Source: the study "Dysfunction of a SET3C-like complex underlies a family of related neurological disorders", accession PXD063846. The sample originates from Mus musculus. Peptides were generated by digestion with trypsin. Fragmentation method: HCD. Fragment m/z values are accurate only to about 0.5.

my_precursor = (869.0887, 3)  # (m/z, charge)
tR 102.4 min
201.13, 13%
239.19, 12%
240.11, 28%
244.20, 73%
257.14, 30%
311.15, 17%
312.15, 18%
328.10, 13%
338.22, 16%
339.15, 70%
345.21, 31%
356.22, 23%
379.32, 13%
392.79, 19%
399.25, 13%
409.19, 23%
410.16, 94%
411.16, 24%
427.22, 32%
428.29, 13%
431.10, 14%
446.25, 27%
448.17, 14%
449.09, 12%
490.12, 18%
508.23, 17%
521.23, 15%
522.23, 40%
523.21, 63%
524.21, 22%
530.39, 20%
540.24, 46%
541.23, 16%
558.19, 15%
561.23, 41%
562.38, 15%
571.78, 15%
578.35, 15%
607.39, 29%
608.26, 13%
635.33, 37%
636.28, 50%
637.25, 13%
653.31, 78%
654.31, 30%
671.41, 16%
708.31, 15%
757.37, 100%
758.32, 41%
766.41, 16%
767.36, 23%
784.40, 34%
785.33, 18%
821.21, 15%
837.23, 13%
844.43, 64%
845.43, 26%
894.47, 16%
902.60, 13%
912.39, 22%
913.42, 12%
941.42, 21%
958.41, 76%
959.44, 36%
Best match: QQVALLMQM[+15.9949]TAEESANSPVDTTPK (99%)
Modifications: oxidation on M9 | Calculated monoisotopic mass: 2604.2411 Da | Protein match: Ankyrin repeat domain-containing protein 11 (Ankrd11, E9Q4F7) | Position in protein: 115-138 | Organism: Mus musculus | Observed mass: 2604.244 Da | Residues the ladder does not order: M9-A15, P18-V19, P23-K24
Explained peaks:
201.13, 13% [unknown]
239.19, 12% [unknown]
240.11, 28% [b2-NH3]
244.20, 73% [y2]
257.14, 30% [b2]
311.15, 17% [unknown]
312.15, 18% [unknown]
328.10, 13% [a3 or y3-NH3]
338.22, 16% [unknown]
339.15, 70% [b3-NH3]
345.21, 31% [y3]
356.22, 23% [b3]
379.32, 13% [y7 2+]
392.79, 19% [unknown]
399.25, 13% [a4]
409.19, 23% [b4-H2O]
410.16, 94% [b4-NH3]
411.16, 24% [b4-NH3 isotope]
427.22, 32% [b4]
428.29, 13% [unknown]
431.10, 14% [unknown]
446.25, 27% [y4]
448.17, 14% [unknown]
449.09, 12% [unknown]
490.12, 18% [unknown]
508.23, 17% [unknown]
521.23, 15% [unknown]
522.23, 40% [b5-H2O]
523.21, 63% [unknown]
524.21, 22% [unknown]
530.39, 20% [unknown]
540.24, 46% [b5]
541.23, 16% [b5 isotope]
558.19, 15% [unknown]
561.23, 41% [y5]
562.38, 15% [y5 isotope]
571.78, 15% [unknown]
578.35, 15% [unknown]
607.39, 29% [unknown]
608.26, 13% [unknown]
635.33, 37% [b6-H2O]
636.28, 50% [unknown]
637.25, 13% [unknown]
653.31, 78% [b6]
654.31, 30% [b6 isotope]
671.41, 16% [unknown]
708.31, 15% [unknown]
757.37, 100% [y7]
758.32, 41% [y7 isotope]
766.41, 16% [b7-H2O]
767.36, 23% [b7-NH3]
784.40, 34% [b7]
785.33, 18% [b7 isotope]
821.21, 15% [unknown]
837.23, 13% [unknown]
844.43, 64% [y8]
845.43, 26% [y8 isotope]
894.47, 16% [b8-H2O]
902.60, 13% [unknown]
912.39, 22% [b8]
913.42, 12% [b8 isotope]
941.42, 21% [y9-NH3]
958.41, 76% [y9]
959.44, 36% [y9 isotope]